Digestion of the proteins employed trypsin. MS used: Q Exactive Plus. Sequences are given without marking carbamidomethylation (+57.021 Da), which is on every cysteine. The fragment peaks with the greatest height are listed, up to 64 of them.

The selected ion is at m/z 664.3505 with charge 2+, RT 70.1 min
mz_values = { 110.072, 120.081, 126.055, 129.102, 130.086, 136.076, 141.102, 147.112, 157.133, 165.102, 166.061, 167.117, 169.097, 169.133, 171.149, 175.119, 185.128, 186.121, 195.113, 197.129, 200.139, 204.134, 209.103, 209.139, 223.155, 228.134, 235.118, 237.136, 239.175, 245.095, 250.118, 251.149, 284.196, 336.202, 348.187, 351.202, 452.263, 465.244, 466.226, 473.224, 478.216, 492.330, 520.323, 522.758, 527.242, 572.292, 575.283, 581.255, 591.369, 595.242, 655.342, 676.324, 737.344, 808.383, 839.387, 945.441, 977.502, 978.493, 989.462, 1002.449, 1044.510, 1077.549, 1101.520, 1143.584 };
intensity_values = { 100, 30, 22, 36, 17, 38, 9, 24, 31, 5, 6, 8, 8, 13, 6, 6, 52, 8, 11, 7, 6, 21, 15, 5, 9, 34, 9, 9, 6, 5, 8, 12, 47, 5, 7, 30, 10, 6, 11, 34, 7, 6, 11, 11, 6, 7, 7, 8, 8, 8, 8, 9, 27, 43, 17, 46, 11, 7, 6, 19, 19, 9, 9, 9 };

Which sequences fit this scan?
AIVVHAGVDDFGK
ID confidence: 0.99

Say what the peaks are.
  110.072 H immonium
  120.081 F immonium
  129.102 y1-H2O
  130.086 y1-NH3
  147.112 y1
  157.133 a2
  167.117 b2-H2O
  185.128 b2
  186.121 y2-H2O
  204.134 y2
  209.103 internal HA
  209.139 internal VH-CO
  228.134 internal AGV
  237.136 internal VH
  284.196 b3
  336.202 internal VVH
  351.202 y3
  466.226 y4
  473.224 y9²⁺
  492.330 a5
  520.323 b5
  522.758 y10²⁺
  572.292 y11²⁺
  581.255 y5
  655.342 prec-H2O²⁺
  737.344 y7
  808.383 y8
  945.441 y9
  977.502 b10
  1044.510 y10
  1143.584 y11

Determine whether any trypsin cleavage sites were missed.
No missed cleavages.

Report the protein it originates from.
Superoxide dismutase [Cu-Zn] (5567695, A0A6I8TDP3), residues 136 to 148 (other genes whose proteins hold it: 1).